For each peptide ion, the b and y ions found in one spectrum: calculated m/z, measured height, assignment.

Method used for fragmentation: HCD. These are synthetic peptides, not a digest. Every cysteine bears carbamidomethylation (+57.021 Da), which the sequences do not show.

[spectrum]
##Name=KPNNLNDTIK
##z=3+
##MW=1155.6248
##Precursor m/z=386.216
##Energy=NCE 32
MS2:
147.113; 0.77 <y1>
226.155; 0.39 <b2>
260.197; 0.58 <y2>
340.198; 0.26 <b3>
361.245; 0.34 <y3>
409.224; 0.20 <y7(2+)>
454.241; 1.00 <b4>
476.271; 0.65 <y4>
567.325; 0.31 <b5>
590.314; 0.93 <y5>
796.395; 0.04 <b7>

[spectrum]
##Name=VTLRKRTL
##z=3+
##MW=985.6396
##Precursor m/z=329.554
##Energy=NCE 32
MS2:
337.227; 0.40 <y5(2+)>
389.251; 0.09 <y3>
393.769; 0.14 <y6(2+)>
444.293; 1.00 <y7(2+)>
517.346; 0.15 <y4>

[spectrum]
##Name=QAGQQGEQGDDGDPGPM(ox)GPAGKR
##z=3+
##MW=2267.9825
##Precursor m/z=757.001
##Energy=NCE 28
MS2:
200.103; 0.06 <b2>
257.124; 0.16 <b3>
385.183; 0.04 <b4>
415.221; 0.10 <y8(2+)>
492.258; 1.00 <y10(2+)>
513.242; 0.07 <b5>
578.282; 0.05 <y12(2+)>
635.796; 0.04 <y13(2+)>
721.820; 0.09 <y15(2+)>
878.881; 0.38 <y18(2+)>
942.911; 0.17 <y19(2+)>
983.509; 0.17 <y10>
1006.940; 0.14 <y20(2+)>
1035.451; 0.08 <y21(2+)>
1286.488; 0.13 <b13>

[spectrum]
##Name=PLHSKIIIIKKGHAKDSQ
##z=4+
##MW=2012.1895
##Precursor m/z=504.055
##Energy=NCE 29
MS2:
147.076; 0.68 <y1>
211.144; 0.24 <b2>
234.108; 0.09 <y2>
282.169; 0.22 <b5(2+)>
338.711; 0.36 <b6(2+)>
343.167; 0.10 <y6(2+)>
348.203; 0.15 <b3>
371.678; 0.06 <y7(2+)>
395.253; 0.26 <b7(2+)>
408.907; 0.13 <y11(3+)>
435.235; 0.07 <b4>
435.725; 0.08 <y8(2+)>
446.602; 0.22 <y12(3+)>
484.296; 0.15 <y13(3+)>
548.267; 0.10 <y5>
556.005; 0.18 <y15(3+)>
556.315; 0.57 <y10(2+)>
563.330; 0.24 <b5>
601.691; 0.94 <y16(3+)>
612.857; 1.00 <y11(2+)>
623.047; 0.08 <b17(3+)>
639.386; 0.31 <y17(3+)>
669.399; 0.57 <y12(2+)>
676.414; 0.11 <b6>
725.941; 0.19 <y13(2+)>
742.348; 0.18 <y7>
789.498; 0.08 <b7>
833.504; 0.10 <y15(2+)>
870.443; 0.14 <y8>
902.582; 0.08 <b8>
998.538; 0.08 <y9>

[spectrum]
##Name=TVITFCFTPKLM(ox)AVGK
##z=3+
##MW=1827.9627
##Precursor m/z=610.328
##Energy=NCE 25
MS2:
147.113; 0.01 <y1>
201.123; 0.20 <b2>
204.134; 0.01 <y2>
314.207; 0.02 <b3>
374.240; 0.01 <y4>
415.255; 0.01 <b4>
430.257; 0.01 <y8(2+)>
480.781; 0.01 <y9(2+)>
634.331; 0.05 <y11(2+)>
707.865; 0.17 <y12(2+)>
758.389; 0.37 <y13(2+)>
814.931; 1.00 <y14(2+)>
859.507; 0.03 <y8>
864.465; 0.02 <y15(2+)>
960.555; 0.01 <y9>
1107.623; 0.01 <y10>
1267.654; 0.01 <y11>